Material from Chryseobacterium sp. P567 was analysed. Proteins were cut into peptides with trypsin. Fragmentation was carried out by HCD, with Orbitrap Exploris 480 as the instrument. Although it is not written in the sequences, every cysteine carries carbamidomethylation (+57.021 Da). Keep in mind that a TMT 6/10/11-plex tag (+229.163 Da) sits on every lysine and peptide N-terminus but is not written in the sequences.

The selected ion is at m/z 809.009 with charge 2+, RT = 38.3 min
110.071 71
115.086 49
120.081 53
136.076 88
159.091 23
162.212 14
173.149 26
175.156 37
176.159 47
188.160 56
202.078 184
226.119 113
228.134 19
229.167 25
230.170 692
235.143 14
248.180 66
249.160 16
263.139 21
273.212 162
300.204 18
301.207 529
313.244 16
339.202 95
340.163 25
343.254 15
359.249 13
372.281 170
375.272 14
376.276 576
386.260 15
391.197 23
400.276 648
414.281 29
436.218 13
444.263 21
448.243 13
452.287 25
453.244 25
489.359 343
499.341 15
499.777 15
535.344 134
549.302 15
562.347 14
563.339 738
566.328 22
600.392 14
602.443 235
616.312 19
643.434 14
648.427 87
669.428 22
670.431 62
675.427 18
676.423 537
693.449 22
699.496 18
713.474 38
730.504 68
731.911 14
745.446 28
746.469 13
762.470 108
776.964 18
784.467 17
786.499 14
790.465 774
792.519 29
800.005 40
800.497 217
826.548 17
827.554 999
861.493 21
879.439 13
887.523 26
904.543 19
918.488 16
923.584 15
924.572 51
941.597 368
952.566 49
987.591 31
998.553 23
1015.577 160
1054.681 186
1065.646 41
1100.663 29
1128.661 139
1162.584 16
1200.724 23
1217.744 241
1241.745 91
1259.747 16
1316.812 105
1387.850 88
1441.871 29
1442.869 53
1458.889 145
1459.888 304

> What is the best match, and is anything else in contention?
* AVYLNPQLLK - very strong, 99%

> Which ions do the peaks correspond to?
136.076,Y immonium
226.119,int. PQ
228.134,int. LN
230.170,whole tag
235.143,int. VY-CO
263.139,int. VY
273.212,a1
301.207,b1
339.202,int. PQL
340.163,int. NPQ
359.249,y1-NH3
372.281,a2
376.276,y1
391.197,int. YLN
400.276,b2
414.281,y5^2
452.287,int. PQLL
453.244,int. LNPQ
489.359,y2
535.344,a3
563.339,b3
602.443,y3
648.427,a4
676.423,b4
713.474,y4-NH3
730.504,y4
762.470,a5
790.465,b5
800.005,prec-H2O^2
800.497,prec-NH3^2
827.554,y5
887.523,b6
924.572,y6-NH3
941.597,y6
998.553,b7-NH3
1015.577,b7
1054.681,y7
1100.663,a8
1128.661,b8
1200.724,y8-NH3
1217.744,y8
1241.745,b9
1316.812,y9